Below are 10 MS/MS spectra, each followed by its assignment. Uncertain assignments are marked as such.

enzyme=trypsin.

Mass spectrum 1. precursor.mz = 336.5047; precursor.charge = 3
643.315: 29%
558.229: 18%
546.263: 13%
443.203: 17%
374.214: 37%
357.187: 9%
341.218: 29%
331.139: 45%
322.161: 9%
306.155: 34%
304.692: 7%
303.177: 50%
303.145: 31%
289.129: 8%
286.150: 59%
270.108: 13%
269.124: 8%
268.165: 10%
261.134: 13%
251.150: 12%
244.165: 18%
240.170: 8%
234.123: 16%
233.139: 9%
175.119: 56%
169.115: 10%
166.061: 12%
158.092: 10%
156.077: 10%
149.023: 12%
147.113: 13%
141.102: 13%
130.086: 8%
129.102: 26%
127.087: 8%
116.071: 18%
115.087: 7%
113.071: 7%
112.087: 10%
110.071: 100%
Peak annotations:
175.119	y1 +R
303.177	y2 +Q
374.214	y3 +A
546.263	y5 +GD
643.315	y6 +P
322.161	y6++
158.092	y1-NH3
286.150	y2-NH3
357.187	y3-NH3
251.150	int. LH
270.108	int. PGD
110.071	Imm-H
112.087	Imm-R-NH3
Peptide call: NLHPGDAQR (prob. 99%)
Formula: C41H66N16O14 | Cleavages seen: 5 of 8 | Peptide ends: one end was not made by the enzyme

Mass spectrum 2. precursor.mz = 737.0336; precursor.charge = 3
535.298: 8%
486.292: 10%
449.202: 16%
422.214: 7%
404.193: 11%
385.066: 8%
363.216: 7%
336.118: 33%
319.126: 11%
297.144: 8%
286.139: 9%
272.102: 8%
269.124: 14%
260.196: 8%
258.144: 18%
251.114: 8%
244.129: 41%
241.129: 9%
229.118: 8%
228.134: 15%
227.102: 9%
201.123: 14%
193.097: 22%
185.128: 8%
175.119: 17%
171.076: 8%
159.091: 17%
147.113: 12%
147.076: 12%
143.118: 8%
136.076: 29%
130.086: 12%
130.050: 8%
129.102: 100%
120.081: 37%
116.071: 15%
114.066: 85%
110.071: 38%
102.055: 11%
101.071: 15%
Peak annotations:
147.113	y1 +K
260.196	y2 +L
486.292	y4 +PE
286.139	b2 +(cam)-VE
130.086	y1-NH3
129.102	a1
258.144	a2
228.134	int. GGL
101.071	Imm-Q
102.055	Imm-E
110.071	Imm-H
159.091	Imm-W
Peptide call: (cam)-VESEGGLIQTWNSQHPELK (prob. 20%) or VESEGGLIQTWNSQH(cam)PELK (prob. 10%) or something else (prob. 70%)
Positional isomers that this scan does not fully resolve.

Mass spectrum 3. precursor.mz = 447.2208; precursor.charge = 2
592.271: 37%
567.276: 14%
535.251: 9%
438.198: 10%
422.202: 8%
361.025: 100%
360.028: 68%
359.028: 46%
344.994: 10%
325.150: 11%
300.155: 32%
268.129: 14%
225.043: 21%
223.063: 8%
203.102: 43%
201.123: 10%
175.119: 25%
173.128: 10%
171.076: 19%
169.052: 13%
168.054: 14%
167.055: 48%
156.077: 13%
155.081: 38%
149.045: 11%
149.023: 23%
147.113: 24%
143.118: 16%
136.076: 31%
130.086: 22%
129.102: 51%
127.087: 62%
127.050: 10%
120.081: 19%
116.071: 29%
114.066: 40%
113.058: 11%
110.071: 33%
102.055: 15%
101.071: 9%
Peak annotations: no assignments
Peptide call: none found

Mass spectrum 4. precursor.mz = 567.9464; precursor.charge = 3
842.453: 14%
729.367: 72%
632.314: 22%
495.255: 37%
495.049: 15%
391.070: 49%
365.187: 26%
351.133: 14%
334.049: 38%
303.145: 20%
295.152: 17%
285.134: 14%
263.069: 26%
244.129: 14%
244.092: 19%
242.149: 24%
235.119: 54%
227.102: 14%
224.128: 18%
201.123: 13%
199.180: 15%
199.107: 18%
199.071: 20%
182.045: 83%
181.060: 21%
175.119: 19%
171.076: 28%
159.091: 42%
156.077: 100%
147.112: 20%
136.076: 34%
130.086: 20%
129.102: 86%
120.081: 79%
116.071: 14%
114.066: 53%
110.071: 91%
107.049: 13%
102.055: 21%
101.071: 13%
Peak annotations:
147.112	y1 +K
495.255	y4 +FNS
632.314	y5 +H
729.367	y6 +P
365.187	y6++
842.453	y7 +L
263.069	b2 +DM(ox)
129.102	y1-H2O
130.086	y1-NH3
199.071	b2-CH4SO
242.149	int. GAL
102.055	Imm-E
110.071	Imm-H
120.081	Imm-F
Peptide call: DM(ox)NEGALLLPHFNSK (prob. 90%)
Formula: C74H116N20O24S | Cleavages seen: 6 of 14 | Peptide ends: one end was not made by the enzyme

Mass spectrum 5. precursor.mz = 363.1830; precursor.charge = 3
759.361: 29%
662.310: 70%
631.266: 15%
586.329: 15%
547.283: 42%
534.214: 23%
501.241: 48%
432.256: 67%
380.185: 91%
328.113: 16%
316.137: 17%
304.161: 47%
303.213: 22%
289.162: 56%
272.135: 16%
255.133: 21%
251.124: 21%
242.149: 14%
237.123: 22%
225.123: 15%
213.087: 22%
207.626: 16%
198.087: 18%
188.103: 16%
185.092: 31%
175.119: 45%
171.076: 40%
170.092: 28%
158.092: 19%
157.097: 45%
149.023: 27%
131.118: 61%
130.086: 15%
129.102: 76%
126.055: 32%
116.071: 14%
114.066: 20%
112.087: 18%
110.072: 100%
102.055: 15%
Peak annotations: no assignments
Peptide call: none found

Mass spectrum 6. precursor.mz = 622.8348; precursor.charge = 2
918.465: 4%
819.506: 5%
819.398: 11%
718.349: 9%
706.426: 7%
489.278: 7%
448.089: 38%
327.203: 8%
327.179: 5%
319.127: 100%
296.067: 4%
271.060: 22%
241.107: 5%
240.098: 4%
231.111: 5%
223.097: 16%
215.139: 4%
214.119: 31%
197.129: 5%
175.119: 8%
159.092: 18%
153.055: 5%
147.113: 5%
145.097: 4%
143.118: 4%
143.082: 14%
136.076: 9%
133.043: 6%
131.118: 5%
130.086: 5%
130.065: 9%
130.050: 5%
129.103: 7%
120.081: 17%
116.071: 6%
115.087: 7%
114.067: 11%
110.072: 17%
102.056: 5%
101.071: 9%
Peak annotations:
175.119	y1 +R
489.278	y5
718.349	y8 +GGD
819.398	y9 +T
918.465	y10 +V
143.082	b1 +(carb)-V
214.119	b2 +A
327.203	b3 +L
115.087	a1
Peptide call: (carb)-VALVTGGDSGIGR (prob. 85%) or something else (prob. 15%)
Formula: C51H89N17O19 | Cleavages seen: 7 of 12

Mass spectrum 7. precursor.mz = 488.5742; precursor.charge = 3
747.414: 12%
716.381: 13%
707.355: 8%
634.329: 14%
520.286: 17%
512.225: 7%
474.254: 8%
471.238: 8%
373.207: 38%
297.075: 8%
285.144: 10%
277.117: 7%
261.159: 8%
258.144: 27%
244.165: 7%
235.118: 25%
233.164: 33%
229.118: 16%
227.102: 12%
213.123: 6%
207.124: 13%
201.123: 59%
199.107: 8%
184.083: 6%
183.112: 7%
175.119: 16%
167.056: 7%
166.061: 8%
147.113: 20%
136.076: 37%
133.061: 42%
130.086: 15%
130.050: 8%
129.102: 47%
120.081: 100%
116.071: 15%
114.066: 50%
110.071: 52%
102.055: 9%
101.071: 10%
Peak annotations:
133.061	y1 +N
707.355	b6
471.238	b8++ +PH
229.118	y2-NH3
512.225	int. PHYN
110.071	Imm-H
120.081	Imm-F
136.076	Imm-Y
Peptide call: KNAM(ox)FVPHYNLN (prob. 60%) or something else (prob. 40%)

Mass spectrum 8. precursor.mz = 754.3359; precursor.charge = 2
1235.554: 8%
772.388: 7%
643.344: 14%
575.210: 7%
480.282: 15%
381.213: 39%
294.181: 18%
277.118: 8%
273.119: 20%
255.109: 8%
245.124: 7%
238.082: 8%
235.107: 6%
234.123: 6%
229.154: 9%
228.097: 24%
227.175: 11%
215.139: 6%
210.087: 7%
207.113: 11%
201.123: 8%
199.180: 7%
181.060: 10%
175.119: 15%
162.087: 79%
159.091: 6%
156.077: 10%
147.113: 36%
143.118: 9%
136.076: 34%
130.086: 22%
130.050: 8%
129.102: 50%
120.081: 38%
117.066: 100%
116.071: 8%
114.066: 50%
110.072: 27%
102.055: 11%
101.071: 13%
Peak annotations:
147.113	y1 +K
294.181	y2 +F
381.213	y3 +S
480.282	y4 +V
643.344	y5 +Y
772.388	y6 +E
1235.554	y10
273.119	b2 +(cam)-SQ
129.102	y1-H2O
130.086	y1-NH3
255.109	b2-H2O
117.066	a1
245.124	a2
207.113	int. SF-CO
235.107	int. SF
277.118	int. FE
101.071	Imm-Q
102.055	Imm-E
120.081	Imm-F
136.076	Imm-Y
Peptide call: (cam)-SQSDNFEYVSFK (prob. 75%) or something else (prob. 25%)

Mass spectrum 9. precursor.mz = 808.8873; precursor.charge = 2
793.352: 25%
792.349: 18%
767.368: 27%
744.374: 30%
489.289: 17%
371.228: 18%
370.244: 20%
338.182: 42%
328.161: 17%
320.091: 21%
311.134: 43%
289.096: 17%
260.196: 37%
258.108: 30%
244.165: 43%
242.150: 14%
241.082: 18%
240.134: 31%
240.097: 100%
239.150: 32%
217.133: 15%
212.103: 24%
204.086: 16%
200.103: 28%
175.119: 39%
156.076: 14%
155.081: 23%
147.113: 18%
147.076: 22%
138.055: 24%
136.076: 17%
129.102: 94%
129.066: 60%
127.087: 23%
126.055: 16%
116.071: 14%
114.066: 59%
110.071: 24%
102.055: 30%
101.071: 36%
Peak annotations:
260.196	y2 +KL
744.374	y12++
258.108	b2 +EQ
370.244	y3-H2O
371.228	y3-NH3
240.097	b2-H2O
241.082	b2-NH3
311.134	b3-H2O
102.055	a1
328.161	int. QAQ
101.071	Imm-Q
Peptide call: EQAQQNEC(cam)QIQKL (prob. 75%) or something else (prob. 25%)

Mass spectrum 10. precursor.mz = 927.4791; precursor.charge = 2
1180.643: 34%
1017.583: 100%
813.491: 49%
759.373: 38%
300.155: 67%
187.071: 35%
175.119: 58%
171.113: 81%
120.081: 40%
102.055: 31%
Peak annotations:
175.119	y1 +R
171.113	b2 +LG
1017.583	b9
1180.643	b10 +Y
102.055	Imm-E
120.081	Imm-F
Peptide call: LGRTSEFLIYGQGQQ(deam)R (prob. 25%) or LGRTSEFLIYGQGQ(deam)QR (prob. 15%) or LGRTSEFLIYGQ(deam)GQQR (prob. 10%) or something else (prob. 50%)